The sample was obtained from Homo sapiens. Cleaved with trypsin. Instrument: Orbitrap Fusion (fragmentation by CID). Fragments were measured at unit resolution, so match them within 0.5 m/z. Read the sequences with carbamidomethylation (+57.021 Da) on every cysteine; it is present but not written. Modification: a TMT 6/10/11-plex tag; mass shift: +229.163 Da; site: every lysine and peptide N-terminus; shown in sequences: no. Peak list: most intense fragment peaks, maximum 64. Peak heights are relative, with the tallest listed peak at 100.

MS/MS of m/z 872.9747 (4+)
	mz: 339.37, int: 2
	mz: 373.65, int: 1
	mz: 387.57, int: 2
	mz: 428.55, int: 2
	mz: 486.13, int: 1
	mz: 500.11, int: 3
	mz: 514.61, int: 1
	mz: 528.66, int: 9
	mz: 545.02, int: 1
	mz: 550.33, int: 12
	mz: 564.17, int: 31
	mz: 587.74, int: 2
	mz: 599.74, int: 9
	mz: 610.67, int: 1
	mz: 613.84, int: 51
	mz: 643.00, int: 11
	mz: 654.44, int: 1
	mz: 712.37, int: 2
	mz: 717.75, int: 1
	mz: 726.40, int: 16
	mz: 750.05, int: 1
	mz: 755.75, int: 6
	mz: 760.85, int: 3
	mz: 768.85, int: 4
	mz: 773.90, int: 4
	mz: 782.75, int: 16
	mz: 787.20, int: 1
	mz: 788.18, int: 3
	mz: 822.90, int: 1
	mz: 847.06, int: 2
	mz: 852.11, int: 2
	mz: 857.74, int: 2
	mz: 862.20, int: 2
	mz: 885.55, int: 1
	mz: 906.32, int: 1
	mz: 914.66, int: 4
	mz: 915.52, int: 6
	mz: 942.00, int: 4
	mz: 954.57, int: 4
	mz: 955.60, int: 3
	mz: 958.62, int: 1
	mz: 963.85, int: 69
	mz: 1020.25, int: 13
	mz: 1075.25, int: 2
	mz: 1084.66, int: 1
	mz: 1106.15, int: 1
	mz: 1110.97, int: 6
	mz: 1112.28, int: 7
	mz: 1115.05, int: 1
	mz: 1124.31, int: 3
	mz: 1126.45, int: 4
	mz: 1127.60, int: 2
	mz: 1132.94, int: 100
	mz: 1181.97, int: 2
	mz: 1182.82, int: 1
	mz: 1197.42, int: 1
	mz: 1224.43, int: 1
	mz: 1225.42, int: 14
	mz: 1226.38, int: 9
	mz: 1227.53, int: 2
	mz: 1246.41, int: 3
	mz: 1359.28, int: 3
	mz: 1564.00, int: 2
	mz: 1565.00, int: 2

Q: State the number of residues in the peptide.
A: It has 28 residues.

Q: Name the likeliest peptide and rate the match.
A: KWPQGAVPQLPPSAPATSEMTTTPERPR - near certain

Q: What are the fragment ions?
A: 500.11 [b4++] | 528.66 [b5++] | 564.17 [b6++] | 613.84 [b7++] | 643.00 [y18+++] | 726.40 [b9++] | 782.75 [b10++ or y22-H2O+++] | 954.57 [y18-H2O++] | 963.85 [y18++] | 1020.25 [y19++] | 1075.25 [y20-H2O++] | 1132.94 [y21++] | 1246.41 [y24++] | 1564.00 [b10] | 1565.00 [b10 isotope]

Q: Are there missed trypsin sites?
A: n = 1; after K1.

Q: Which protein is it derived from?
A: Multifunctional protein CAD (CAD, P27708), residues 1811 to 1838.

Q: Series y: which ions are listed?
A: y18, y19, y21 and y24.

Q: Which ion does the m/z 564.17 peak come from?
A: The signal at m/z 564.17 is annotated b6++: the first 6 residues (KWPQGA), charge 2+.